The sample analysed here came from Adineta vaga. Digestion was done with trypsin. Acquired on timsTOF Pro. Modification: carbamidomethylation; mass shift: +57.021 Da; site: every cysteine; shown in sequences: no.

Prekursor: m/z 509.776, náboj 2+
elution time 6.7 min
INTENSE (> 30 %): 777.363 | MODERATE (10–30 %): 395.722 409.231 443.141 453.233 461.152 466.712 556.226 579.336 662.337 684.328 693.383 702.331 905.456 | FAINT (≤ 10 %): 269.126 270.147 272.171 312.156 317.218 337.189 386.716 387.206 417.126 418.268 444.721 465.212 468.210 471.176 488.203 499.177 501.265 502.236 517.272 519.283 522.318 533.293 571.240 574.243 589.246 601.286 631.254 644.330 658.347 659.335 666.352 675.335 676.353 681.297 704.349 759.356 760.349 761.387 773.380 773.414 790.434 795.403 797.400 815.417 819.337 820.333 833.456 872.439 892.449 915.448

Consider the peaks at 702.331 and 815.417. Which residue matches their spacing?
For a gap of 113.086, the match is leucine or isoleucine (L/I), with residue mass 113.084.

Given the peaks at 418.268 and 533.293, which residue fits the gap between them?
Gap 115.025: aspartate (D), residue mass 115.027.

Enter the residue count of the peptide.
It has 9 residues.

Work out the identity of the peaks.
777.363 -> y7, 905.456 -> y8, 453.233 -> y8^2, 461.152 -> int(DEDT), 662.337 -> y6, 684.328 -> b6-18, 702.331 -> b6, 533.293 -> y5, 418.268 -> y4, 444.721 -> y8-17^2, 759.356 -> y7-18, 601.286 -> b5, 317.218 -> y3, 872.439 -> b8, 815.417 -> b7, 488.203 -> int(KDED), 501.265 -> precursor-17^2, 644.330 -> y6-18, 797.400 -> b7-18

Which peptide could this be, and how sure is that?
LKDEDTIGK (0.99)
Further peaks fit a co-eluting peptide: DDPNGIHPR, charge 2, m/z 510.75; its peaks: 272.171 -> y2, 409.231 -> y3, 499.177 -> b5, 522.318 -> y4, 579.336 -> y5, 693.383 -> y6, 790.434 -> y7